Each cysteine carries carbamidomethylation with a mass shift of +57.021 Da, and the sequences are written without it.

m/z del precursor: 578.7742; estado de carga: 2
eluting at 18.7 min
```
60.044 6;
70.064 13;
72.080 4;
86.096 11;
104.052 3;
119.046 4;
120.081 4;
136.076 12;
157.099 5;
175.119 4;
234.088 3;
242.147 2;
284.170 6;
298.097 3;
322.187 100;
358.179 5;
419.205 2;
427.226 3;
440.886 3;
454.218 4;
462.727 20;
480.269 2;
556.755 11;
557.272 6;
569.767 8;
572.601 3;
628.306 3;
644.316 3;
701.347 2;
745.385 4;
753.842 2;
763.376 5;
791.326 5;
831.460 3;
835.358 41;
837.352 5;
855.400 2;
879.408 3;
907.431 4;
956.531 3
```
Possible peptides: unassigned
Precursor neutral mass: 1155.534 Da

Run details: Enzyme used for proteolysis: trypsin. Precursor fragmentation: CID.